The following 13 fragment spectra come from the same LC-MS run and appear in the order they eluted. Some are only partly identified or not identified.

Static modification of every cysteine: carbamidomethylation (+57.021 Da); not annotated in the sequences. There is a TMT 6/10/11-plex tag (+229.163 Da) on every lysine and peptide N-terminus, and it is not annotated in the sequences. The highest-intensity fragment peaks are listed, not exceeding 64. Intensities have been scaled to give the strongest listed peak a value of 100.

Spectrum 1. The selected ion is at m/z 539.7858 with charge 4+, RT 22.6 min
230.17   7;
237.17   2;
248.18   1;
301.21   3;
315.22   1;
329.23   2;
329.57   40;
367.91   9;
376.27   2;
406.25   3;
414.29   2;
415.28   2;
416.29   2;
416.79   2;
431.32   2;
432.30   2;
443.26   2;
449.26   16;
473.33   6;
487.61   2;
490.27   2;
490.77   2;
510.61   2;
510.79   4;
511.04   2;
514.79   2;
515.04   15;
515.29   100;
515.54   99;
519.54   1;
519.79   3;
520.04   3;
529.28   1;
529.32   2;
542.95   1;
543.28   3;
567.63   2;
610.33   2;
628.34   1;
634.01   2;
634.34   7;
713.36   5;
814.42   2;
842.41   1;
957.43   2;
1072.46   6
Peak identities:
376.27 → y(1)
473.33 → y(2)
237.17 → y(2)++
315.22 → y(3)++
329.57 → y(4)+++
367.91 → y(5)+++
406.25 → y(6)+++
449.26 → y(7)+++
487.61 → y(8)+++
301.21 → b(1)
414.29 → b(2)
529.32 → b(3)
842.41 → b(10)++
713.36 → b(5)-H3PO4
957.43 → b(7)-H3PO4
1072.46 → b(8)-H3PO4
515.29 → p-H3PO4++++
230.17 → cleaved tag
515.54 → p-H3PO4++++ iso1
Proposed sequence: ALN(+0.98)S(+79.97)DEDDKRPK
Estimated confidence: highly likely, 90%

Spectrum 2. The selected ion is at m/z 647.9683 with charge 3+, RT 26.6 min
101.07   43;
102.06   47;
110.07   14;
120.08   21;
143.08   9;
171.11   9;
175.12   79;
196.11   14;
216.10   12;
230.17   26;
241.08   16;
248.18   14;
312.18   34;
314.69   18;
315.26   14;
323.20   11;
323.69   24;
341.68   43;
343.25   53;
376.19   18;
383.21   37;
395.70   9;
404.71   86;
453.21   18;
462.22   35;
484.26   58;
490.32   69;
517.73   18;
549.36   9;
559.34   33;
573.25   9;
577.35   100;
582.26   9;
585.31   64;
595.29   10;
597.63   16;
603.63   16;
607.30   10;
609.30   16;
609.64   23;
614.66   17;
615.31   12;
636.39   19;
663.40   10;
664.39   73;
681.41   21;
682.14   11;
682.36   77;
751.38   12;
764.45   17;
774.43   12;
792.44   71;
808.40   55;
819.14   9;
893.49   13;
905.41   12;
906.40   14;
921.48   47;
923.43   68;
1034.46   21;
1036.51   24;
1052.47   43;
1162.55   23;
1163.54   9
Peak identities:
175.12 → y(1)
312.18 → y(2)
383.21 → y(3)
484.26 → y(4)
585.31 → y(5)
682.36 → y(6)
341.68 → y(6)++
343.25 → b(1)
490.32 → b(2)
577.35 → b(3)
664.39 → b(4)
792.44 → b(5)
921.48 → b(6)
1036.51 → b(7)
751.38 → y(7)-H3PO4
376.19 → y(7)-H3PO4++
808.40 → y(8)-H3PO4
404.71 → y(8)-H3PO4++
923.43 → y(9)-H3PO4
462.22 → y(9)-H3PO4++
1052.47 → y(10)-H3PO4
559.34 → b(3)-H2O
774.43 → b(5)-H2O
1162.55 → b(9)-H3PO4
315.26 → a(1)
549.36 → a(3)
636.39 → a(4)
764.45 → a(5)
893.49 → a(6)
615.31 → p-H3PO4+++
216.10 → internal SQ
101.07 → imm Q
102.06 → imm E
110.07 → imm H
120.08 → imm F
230.17 → cleaved tag
Proposed sequence: LFSSQEN(+0.98)GS(+79.97)PTTAHR
Estimated confidence: highly likely, 90%

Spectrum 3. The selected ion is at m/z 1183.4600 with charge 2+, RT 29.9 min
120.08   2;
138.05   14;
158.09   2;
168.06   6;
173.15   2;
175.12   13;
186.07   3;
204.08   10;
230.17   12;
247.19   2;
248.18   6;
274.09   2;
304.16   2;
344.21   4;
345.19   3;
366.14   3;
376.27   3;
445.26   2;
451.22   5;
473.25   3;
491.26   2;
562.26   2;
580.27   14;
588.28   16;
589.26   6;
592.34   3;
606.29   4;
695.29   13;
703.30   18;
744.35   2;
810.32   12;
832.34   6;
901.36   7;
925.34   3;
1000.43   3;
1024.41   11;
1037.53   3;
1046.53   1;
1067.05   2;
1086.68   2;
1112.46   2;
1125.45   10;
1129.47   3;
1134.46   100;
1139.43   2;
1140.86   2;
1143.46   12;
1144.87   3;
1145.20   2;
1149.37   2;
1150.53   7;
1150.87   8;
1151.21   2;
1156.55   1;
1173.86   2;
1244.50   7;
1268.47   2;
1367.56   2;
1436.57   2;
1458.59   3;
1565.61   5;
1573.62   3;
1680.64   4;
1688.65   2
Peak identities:
175.12 → y(1)
304.16 → y(2)
451.22 → y(3)
580.27 → y(4)
695.29 → y(5)
810.32 → y(6)
925.34 → y(7)
1024.41 → y(8)
1139.43 → y(9)
1268.47 → y(10)
1367.56 → y(11)
344.21 → b(1)
473.25 → b(2)
588.28 → b(3)
703.30 → b(4)
832.34 → b(5)
158.09 → y(1)-NH3
562.26 → y(4)-H2O
1436.57 → y(12)-H3PO4
1565.61 → y(13)-H3PO4
1680.64 → y(14)-H3PO4
901.36 → b(6)-H3PO4
1000.43 → b(7)-H3PO4
1129.47 → b(8)-H3PO4
1244.50 → b(9)-H3PO4
1458.59 → b(11)-H3PO4
1573.62 → b(12)-H3PO4
1688.65 → b(13)-H3PO4
445.26 → a(2)
1134.46 → p-H3PO4++
120.08 → imm F
230.17 → cleaved tag
Proposed sequence: NEDN(+0.98)ES(+79.97)VEDVDDDEFER
Estimated confidence: highly likely, 90%

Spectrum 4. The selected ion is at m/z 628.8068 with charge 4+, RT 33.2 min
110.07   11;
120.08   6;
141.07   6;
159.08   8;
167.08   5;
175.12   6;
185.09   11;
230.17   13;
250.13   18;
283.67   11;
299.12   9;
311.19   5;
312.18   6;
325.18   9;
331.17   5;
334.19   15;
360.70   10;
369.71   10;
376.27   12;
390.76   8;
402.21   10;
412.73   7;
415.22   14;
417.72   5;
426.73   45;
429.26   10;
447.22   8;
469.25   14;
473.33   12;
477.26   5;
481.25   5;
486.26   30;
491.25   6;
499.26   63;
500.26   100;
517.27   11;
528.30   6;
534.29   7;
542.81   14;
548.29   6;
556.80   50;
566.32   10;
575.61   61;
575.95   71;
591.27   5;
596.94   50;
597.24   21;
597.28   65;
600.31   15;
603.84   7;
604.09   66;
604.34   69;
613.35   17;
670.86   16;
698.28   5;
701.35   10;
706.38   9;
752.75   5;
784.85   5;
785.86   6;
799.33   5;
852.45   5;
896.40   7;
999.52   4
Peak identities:
175.12 → y(1)
597.24 → y(5)
299.12 → y(5)++
698.28 → y(6)
799.33 → y(7)
429.26 → b(3)
566.32 → b(4)
283.67 → b(4)++
334.19 → b(5)++
369.71 → b(6)++
852.45 → b(7)
426.73 → b(7)++
999.52 → b(8)
500.26 → b(8)++
556.80 → b(9)++
613.35 → b(10)++
670.86 → b(11)++
706.38 → b(12)++
331.17 → y(3)-H3PO4
402.21 → y(4)-H3PO4
499.26 → y(5)-H3PO4
250.13 → y(5)-H3PO4++
600.31 → y(6)-H3PO4
701.35 → y(7)-H3PO4
325.18 → b(5)-H2O++
360.70 → b(6)-H2O++
417.72 → b(7)-H2O++
491.25 → b(8)-H2O++
548.29 → b(9)-NH3++
604.34 → b(10)-H2O++
141.07 → internal AS-H2O
159.08 → internal AS
110.07 → imm H
120.08 → imm F
230.17 → cleaved tag
Proposed sequence: GAAHTANFLLN(+0.98)ASGGTTTPAS(+79.97)SR
Estimated confidence: highly likely, 85%

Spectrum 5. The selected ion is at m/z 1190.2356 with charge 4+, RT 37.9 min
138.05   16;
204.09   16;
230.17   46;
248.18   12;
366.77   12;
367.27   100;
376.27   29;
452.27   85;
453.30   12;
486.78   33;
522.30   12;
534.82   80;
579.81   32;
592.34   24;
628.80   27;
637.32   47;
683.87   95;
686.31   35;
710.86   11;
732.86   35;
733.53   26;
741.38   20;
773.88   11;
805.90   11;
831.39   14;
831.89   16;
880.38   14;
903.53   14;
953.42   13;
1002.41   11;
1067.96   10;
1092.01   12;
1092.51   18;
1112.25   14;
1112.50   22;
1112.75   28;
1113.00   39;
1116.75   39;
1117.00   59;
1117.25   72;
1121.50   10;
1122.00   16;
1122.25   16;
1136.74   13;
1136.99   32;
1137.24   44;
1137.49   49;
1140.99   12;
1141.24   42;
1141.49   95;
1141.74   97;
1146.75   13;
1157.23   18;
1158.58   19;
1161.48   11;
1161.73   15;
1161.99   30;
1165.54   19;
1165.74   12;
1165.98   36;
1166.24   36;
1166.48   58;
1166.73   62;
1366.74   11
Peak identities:
376.27 → y(1)
733.53 → y(2)
367.27 → y(2)++
453.30 → y(4)++
534.82 → y(5)++
592.34 → y(6)++
732.86 → y(9)++
1140.99 → y(16)++
903.53 → b(4)
452.27 → b(4)++
628.80 → b(7)++
686.31 → b(8)++
1366.74 → y(9)-H3PO4
683.87 → y(9)-H3PO4++
741.38 → y(10)-H3PO4++
805.90 → y(11)-H3PO4++
1092.01 → y(16)-H3PO4++
1165.54 → y(17)-H3PO4++
486.78 → b(5)-H3PO4++
522.30 → b(6)-H3PO4++
579.81 → b(7)-H3PO4++
637.32 → b(8)-H3PO4++
710.86 → b(9)-H3PO4++
880.38 → b(12)-H3PO4++
1002.41 → b(14)-H3PO4++
1165.74 → p-H3PO4++++
230.17 → cleaved tag
1092.51 → y(16)-H3PO4++ iso1
1165.98 → p-H3PO4++++ iso1
1166.24 → p-H3PO4++++ iso2
1166.48 → p-H3PO4++++ iso3
Proposed sequence: SKNDS(+79.97)ADDFGS(+79.97)DEDNDFGEEQEEDGGS(+79.97)DYGDKK
Estimated confidence: almost certain, 98%

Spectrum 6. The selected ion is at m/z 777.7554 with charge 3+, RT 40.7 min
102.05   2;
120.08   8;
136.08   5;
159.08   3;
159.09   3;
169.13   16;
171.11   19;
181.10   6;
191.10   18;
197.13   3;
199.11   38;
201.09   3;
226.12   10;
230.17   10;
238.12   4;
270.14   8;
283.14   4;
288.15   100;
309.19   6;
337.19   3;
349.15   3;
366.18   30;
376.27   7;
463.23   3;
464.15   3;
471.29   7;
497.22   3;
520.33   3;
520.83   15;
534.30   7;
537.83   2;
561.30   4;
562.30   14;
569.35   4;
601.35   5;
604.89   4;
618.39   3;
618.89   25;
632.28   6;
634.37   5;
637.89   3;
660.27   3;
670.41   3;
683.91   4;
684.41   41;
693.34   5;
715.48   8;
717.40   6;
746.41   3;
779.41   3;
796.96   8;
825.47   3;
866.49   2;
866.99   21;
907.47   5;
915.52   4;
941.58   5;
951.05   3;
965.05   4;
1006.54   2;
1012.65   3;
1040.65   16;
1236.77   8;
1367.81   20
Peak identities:
191.10 → y(2)
288.15 → y(3)
715.48 → b(3)
941.58 → b(5)
471.29 → b(5)++
1040.65 → b(6)
520.83 → b(6)++
569.35 → b(7)++
1236.77 → b(8)
618.89 → b(8)++
1367.81 → b(9)
684.41 → b(9)++
796.96 → b(11)++
825.47 → b(12)++
270.14 → y(3)-H2O
866.99 → b(13)-H3PO4++
907.47 → b(13)-NH3++
1012.65 → a(6)
169.13 → internal VP-CO
171.11 → internal PT-CO
181.10 → internal PT-H2O
197.13 → internal VP
199.11 → internal PT
226.12 → internal PQ
283.14 → internal PQG
464.15 → internal PQGT(+79.97)
102.05 → imm E
230.17 → cleaved tag
Proposed sequence: GAKPEVPVMPQGT(+79.97)P(+15.99)VPTA with an M+1 precursor
Estimated confidence: more likely than not, 80%

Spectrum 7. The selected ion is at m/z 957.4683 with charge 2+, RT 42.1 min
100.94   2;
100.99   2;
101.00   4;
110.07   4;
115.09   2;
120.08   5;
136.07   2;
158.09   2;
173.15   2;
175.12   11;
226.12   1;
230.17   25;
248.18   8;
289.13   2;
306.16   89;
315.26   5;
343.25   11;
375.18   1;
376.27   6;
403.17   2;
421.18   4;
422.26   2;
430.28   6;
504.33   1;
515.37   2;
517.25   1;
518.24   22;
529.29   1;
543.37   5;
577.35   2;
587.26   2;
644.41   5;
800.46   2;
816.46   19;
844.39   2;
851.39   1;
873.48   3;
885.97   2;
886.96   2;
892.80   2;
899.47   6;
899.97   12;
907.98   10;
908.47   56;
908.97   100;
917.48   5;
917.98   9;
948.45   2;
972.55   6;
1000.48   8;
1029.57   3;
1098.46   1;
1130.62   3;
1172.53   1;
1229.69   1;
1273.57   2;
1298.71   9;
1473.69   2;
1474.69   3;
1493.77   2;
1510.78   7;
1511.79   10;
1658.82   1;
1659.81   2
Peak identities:
175.12 → y(1)
306.16 → y(2)
421.18 → y(3)
518.24 → y(4)
1098.46 → y(10)
343.25 → b(1)
430.28 → b(2)
543.37 → b(3)
644.41 → b(4)
816.46 → b(6)
873.48 → b(7)
972.55 → b(8)
1029.57 → b(9)
1130.62 → b(10)
1229.69 → b(11)
158.09 → y(1)-NH3
289.13 → y(2)-NH3
403.17 → y(3)-H2O
587.26 → y(5)-H3PO4
844.39 → y(8)-H3PO4
1000.48 → y(10)-H3PO4
1172.53 → y(12)-H3PO4
1273.57 → y(13)-H3PO4
1473.69 → y(15)-H3PO4
1298.71 → b(12)-H3PO4
1510.78 → b(14)-H3PO4
315.26 → a(1)
515.37 → a(3)
908.47 → p-H3PO4++
948.45 → p-H2O++
230.17 → cleaved tag
908.97 → p-H3PO4++ iso1
1474.69 → y(15)-H3PO4 iso1
1511.79 → b(14)-H3PO4 iso1
Proposed sequence: LSLTGDGVGTVS(+79.97)PN(+0.98)MR
Estimated confidence: highly likely, 90%

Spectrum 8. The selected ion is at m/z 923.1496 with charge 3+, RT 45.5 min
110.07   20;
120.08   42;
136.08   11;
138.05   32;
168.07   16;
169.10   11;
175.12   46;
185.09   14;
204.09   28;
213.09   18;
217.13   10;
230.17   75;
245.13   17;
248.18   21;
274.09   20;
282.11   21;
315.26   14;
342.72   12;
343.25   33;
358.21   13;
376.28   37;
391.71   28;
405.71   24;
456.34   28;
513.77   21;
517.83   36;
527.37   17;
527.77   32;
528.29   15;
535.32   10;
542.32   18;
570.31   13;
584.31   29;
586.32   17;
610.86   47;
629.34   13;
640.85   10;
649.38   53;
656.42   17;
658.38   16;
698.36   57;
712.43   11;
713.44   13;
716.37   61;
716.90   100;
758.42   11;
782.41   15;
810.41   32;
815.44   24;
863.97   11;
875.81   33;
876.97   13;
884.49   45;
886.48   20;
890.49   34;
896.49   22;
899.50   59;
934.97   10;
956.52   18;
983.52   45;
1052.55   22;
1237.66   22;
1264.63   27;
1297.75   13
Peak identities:
175.12 → y(1)
517.83 → y(6)++
610.86 → y(8)++
716.90 → y(10)++
934.97 → y(14)++
343.25 → b(1)
456.34 → b(2)
527.37 → b(3)
656.42 → b(4)
713.44 → b(5)
899.50 → b(7)
956.52 → b(8)
758.42 → y(11)-H2O++
1237.66 → b(11)-H3PO4
315.26 → a(1)
890.49 → p-H3PO4+++
120.08 → imm F
230.17 → cleaved tag
Proposed sequence: IIAEGAN(+0.98)GPT(+79.97)TPDADKIFIER
Estimated confidence: highly likely, 85%

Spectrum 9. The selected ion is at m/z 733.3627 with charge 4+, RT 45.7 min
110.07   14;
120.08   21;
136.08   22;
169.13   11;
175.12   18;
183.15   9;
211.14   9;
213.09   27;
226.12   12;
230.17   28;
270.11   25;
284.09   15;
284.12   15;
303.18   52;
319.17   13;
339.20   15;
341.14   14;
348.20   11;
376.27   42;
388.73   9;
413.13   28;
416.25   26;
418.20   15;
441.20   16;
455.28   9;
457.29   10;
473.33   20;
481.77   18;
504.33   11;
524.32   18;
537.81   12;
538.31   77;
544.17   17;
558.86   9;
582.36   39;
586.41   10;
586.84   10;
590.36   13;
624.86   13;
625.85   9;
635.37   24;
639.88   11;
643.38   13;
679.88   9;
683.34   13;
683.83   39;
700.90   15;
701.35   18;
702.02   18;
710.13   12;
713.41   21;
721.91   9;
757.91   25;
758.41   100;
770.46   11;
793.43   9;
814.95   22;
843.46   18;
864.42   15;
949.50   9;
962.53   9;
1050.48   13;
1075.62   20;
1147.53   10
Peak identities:
175.12 → y(1)
303.18 → y(2)
418.20 → y(3)
416.25 → b(3)++
962.53 → b(4)
481.77 → b(4)++
1075.62 → b(5)
538.31 → b(5)++
586.84 → b(6)++
643.38 → b(7)++
700.90 → b(8)++
758.41 → b(9)++
814.95 → b(10)++
843.46 → b(11)++
949.50 → b(13)++
701.35 → y(6)-H3PO4
864.42 → y(7)-H3PO4
1147.53 → y(10)-H3PO4
183.15 → internal IP-CO
211.14 → internal IP
213.09 → internal PD
270.11 → internal GPD
284.12 → internal PDA
341.14 → internal GPDA
441.20 → internal PLN(+0.98)D
136.08 → imm Y
230.17 → cleaved tag
Proposed sequence: EKDMIPLN(+0.98)DIGPDAYS(+79.97)TIDQR
Estimated confidence: highly likely, 90%

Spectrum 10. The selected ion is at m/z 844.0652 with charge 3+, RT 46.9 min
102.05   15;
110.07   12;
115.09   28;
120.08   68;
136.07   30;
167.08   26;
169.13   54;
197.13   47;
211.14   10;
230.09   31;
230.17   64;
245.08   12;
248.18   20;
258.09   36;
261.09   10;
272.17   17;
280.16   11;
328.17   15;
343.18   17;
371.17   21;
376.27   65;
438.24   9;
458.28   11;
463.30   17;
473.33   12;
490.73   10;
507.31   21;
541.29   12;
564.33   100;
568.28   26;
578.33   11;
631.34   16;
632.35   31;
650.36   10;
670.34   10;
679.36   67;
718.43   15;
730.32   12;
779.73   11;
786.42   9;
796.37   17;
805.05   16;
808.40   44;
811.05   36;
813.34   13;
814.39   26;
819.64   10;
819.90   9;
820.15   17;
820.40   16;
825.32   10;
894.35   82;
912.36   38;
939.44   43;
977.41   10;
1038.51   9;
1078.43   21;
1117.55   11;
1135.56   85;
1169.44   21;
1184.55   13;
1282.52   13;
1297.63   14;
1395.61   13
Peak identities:
376.27 → y(1)
507.31 → y(2)
564.33 → y(3)
679.36 → y(4)
808.40 → y(5)
939.44 → y(6)
1038.51 → y(7)
1135.56 → y(8)
568.28 → y(8)++
825.32 → b(5)
912.36 → b(6)
1169.44 → b(8)
1282.52 → b(9)
1395.61 → b(10)
1117.55 → y(8)-H2O
541.29 → b(3)-H3PO4
670.34 → b(4)-H3PO4
814.39 → b(6)-H3PO4
894.35 → b(6)-H2O
1184.55 → b(9)-H3PO4
1297.63 → b(10)-H3PO4
169.13 → internal PV-CO
197.13 → internal PV
211.14 → internal LP
230.09 → internal PC-CO
245.08 → internal EN(+0.98)
258.09 → internal PC
261.09 → internal ME
328.17 → internal PVM
371.17 → internal PCI
102.05 → imm E
230.17 → cleaved tag
Proposed sequence: QNS(+79.97)EGSPCILPVMEN(+0.98)GMK
Estimated confidence: highly likely, 90%

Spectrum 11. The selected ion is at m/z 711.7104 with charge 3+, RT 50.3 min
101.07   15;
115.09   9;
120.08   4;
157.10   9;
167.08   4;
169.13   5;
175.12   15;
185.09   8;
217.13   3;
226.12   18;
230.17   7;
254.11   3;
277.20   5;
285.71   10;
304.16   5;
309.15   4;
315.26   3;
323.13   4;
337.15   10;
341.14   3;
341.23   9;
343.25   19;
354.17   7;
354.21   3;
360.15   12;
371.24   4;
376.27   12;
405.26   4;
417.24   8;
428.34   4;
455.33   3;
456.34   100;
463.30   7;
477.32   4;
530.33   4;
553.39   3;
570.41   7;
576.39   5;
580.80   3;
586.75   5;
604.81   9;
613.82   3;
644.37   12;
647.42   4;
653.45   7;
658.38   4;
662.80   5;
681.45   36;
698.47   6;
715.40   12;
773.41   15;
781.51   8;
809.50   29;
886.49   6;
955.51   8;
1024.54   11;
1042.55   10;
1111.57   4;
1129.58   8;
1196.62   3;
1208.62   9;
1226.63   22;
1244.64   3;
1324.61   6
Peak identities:
175.12 → y(1)
304.16 → y(2)
417.24 → y(3)
530.33 → y(4)
644.37 → y(5)
773.41 → y(6)
886.49 → y(7)
1324.61 → y(11)
662.80 → y(11)++
343.25 → b(1)
456.34 → b(2)
553.39 → b(3)
681.45 → b(4)
809.50 → b(5)
955.51 → y(8)-H3PO4
1042.55 → y(9)-H3PO4
1129.58 → y(10)-H3PO4
1226.63 → y(11)-H3PO4
613.82 → y(11)-H3PO4++
315.26 → a(1)
428.34 → a(2)
653.45 → a(4)
781.51 → a(5)
157.10 → internal PS-CO
167.08 → internal PS-H2O
185.09 → internal PS
226.12 → internal PQ
354.17 → internal PQQ
101.07 → imm Q
230.17 → cleaved tag
Proposed sequence: LLPQQPSSS(+79.97)LENLLER
Estimated confidence: more likely than not, 70%
Runners-up: LLPQQPSS(+79.97)SLENLLER (less likely, 20%); LLPQQPS(+79.97)SSLENLLER (less likely, 5%)
Positional isomers that this scan does not fully resolve.

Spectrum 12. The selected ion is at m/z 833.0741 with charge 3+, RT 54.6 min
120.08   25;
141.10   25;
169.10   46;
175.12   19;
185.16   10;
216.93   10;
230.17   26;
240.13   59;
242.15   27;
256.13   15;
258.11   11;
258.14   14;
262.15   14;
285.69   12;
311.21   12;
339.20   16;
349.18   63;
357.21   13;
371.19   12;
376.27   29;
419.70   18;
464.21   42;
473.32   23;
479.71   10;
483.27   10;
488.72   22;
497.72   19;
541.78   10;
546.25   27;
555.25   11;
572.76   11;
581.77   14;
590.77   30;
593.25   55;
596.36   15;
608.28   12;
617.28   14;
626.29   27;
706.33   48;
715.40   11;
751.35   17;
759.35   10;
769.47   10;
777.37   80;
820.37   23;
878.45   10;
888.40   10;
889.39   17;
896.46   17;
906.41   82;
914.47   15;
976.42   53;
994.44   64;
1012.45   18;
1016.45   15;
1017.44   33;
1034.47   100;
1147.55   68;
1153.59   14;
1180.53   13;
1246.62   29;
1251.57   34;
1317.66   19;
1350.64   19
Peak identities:
175.12 → y(1)
262.15 → y(2)
349.18 → y(3)
464.21 → y(4)
593.25 → y(5)
706.33 → y(6)
777.37 → y(7)
906.41 → y(8)
1034.47 → y(9)
1147.55 → y(10)
1246.62 → y(11)
1317.66 → y(12)
751.35 → b(5)
1012.45 → b(8)
1180.53 → b(10)
1251.57 → b(11)
1350.64 → b(12)
759.35 → y(7)-H2O
888.40 → y(8)-H2O
1016.45 → y(9)-H2O
1017.44 → y(9)-NH3
483.27 → b(3)-H3PO4
596.36 → b(4)-H3PO4
820.37 → b(6)-H2O
914.47 → b(8)-H3PO4
994.44 → b(8)-H2O
1153.59 → b(11)-H3PO4
141.10 → internal PA-CO
169.10 → internal PA
240.13 → internal PAA
242.15 → internal LQ
256.13 → internal SPA
258.11 → internal QE
258.14 → internal LGS
339.20 → internal PAAV
371.19 → internal LQE
230.17 → cleaved tag
Proposed sequence: PSS(+79.97)LGSSSPAAVLQEALEN(+0.98)SSR
Estimated confidence: highly likely, 90%

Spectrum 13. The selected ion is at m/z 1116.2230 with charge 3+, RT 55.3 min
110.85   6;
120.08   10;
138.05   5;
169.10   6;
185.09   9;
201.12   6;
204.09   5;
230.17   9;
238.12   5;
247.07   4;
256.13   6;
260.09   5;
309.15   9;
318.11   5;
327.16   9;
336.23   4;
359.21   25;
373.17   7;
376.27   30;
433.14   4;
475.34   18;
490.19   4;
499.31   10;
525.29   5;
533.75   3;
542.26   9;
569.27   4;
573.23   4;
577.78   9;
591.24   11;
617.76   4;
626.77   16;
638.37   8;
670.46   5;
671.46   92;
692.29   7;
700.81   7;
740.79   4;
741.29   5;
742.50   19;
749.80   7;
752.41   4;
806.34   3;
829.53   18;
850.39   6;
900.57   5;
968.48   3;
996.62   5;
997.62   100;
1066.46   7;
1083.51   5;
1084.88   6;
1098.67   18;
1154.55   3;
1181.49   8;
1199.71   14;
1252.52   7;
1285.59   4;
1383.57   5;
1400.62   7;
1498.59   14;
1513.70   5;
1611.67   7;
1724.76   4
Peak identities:
376.27 → y(1)
475.34 → y(2)
671.46 → y(4)
336.23 → y(4)++
742.50 → y(5)
829.53 → y(6)
900.57 → y(7)
997.62 → y(8)
499.31 → y(8)++
1098.67 → y(9)
1199.71 → y(10)
359.21 → b(1)
850.39 → b(5)
1066.46 → b(7)
1181.49 → b(8)
1252.52 → b(9)
525.29 → b(3)-H3PO4
638.37 → b(4)-H3PO4
752.41 → b(5)-H3PO4
968.48 → b(7)-H3PO4
1083.51 → b(8)-H3PO4
1154.55 → b(9)-H3PO4
169.10 → internal PA
201.12 → internal LS
238.12 → internal PAS-H2O
256.13 → internal PAS
260.09 → internal SGD
327.16 → internal PASA
373.17 → internal LSGD
120.08 → imm F
230.17 → cleaved tag
Proposed sequence: EPS(+79.97)LNTDDAM(+15.99)DILSGDFTTPASAPVVK with an M+1 precursor
Estimated confidence: about even, 55%
Runners-up: EPS(+79.97)LNTDDAMDILSGDFTTP(+15.99)ASAPVVK with an M+1 precursor (about even, 45%)
Positional isomers that this scan does not fully resolve.

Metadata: In terms of species, the sample is from Danio rerio. Experimental condition: material: liver; extract: IMAC phosphopeptide enrichment; tmt mix: wild type and elovl6 knockout livers. Proteolysis was carried out with trypsin. The spectra come from Q Exactive Plus, and fragmentation was by HCD.